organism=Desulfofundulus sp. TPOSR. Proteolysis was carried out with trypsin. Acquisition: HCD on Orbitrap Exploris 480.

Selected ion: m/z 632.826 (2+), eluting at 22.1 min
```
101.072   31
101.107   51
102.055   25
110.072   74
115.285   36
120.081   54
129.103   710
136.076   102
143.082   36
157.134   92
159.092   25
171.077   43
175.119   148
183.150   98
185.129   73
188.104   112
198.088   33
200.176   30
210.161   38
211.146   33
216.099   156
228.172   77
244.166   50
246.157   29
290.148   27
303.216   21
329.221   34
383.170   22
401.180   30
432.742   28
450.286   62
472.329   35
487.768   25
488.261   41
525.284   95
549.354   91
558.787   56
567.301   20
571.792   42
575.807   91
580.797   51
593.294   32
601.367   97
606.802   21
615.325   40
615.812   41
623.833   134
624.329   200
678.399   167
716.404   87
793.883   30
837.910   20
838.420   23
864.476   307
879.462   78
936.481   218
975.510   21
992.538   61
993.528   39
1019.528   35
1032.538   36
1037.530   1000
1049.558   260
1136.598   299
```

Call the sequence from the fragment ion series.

Charge 2+ and m/z 632.826 put the neutral mass of the precursor at 1263.637 Da.

Reading from the C-terminal end, the y series starts at water plus a proton (19.018):
y1 175.119: +156.101 = R
y2 303.216: +128.097 = K
y3 450.286: +147.070 = F
y4 549.354: +99.068 = V
y5 678.399: +129.045 = E
y6 864.476: +186.077 = W
y7 992.538: +128.062 = Q
y8 1049.558: +57.020 = G
Last y ion to MH+: 215.09 = a mass that would fit N + T, or Q + S

The b ladder begins at 1.007 (a proton) and is read from the N-terminus:
b2 216.099: +215.092 = a mass that would fit N + T, or Q + S
b4 401.180: +185.081 = a mass that would fit A + N, or G + Q

Together the steps give (215.092 Da)GQWEVFKR, with each open stretch written as its mass.

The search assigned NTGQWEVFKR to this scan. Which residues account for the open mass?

215.092 Da is NT, whose residues add up to 215.091.
Whole peptide: calculated 1263.636 Da, measured 1263.637.

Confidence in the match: very high
What each peak is: y(1)+ (175.119) | y(2)+ (303.216) | y(3)+ (450.286) | y(4)+ (549.354) | y(5)+ (678.399) | y(6)+ (864.476) | y(6)++ (432.742) | y(7)+ (992.538) | y(8)+ (1049.558) | y(8)++ (525.284) | y(9)++ (575.807) | b(2)+ (216.099) | b(4)+ (401.180) | y(7)-NH3+ (975.510) | y(7)-H2O++ (487.768) | y(7)-NH3++ (488.261) | y(8)-NH3+ (1032.538) | b(2)-H2O+ (198.088) | b(4)-H2O+ (383.170) | a(2)+ (188.104) | Q immonium (101.072) | K immonium (101.107) | E immonium (102.055) | F immonium (120.081) | W immonium (159.092)